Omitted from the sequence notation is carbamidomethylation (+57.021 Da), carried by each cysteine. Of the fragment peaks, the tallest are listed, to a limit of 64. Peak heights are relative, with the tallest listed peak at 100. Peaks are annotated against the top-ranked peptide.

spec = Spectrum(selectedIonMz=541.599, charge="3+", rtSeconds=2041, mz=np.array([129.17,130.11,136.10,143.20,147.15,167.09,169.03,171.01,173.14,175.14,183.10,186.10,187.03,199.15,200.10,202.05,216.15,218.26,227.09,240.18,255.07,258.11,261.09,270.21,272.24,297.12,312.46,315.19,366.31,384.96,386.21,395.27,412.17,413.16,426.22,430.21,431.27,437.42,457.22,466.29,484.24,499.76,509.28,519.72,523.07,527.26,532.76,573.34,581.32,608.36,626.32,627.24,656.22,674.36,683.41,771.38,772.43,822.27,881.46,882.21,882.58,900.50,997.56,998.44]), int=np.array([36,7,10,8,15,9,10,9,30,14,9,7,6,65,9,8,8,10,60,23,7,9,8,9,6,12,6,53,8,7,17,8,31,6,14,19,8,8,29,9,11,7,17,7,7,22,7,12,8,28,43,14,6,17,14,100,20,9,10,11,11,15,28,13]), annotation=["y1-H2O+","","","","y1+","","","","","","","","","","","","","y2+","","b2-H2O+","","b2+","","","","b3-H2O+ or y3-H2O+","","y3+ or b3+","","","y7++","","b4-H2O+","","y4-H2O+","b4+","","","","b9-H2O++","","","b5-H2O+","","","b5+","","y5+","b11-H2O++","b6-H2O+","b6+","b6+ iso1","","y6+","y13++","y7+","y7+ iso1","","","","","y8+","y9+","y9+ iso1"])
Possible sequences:
- EKGDPVPEPTEEPAK, probability 99%
Formula: C70H111N17O27 | Monoisotopic mass: 1621.7835 Da | Backbone bonds with an ion: 10 of 14 | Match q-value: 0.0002

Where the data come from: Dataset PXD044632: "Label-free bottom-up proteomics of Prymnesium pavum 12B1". In terms of species, the sample is from Prymnesium parvum. Experimental condition: strain: 12B1; material: lyophilized cell pellet; extract: tryptic peptides (urea/SDS lysate). Proteolytic enzyme: trypsin. Which instrument and fragmentation? Orbitrap Fusion and HCD. Expect fragment mass errors of up to 0.5 m/z.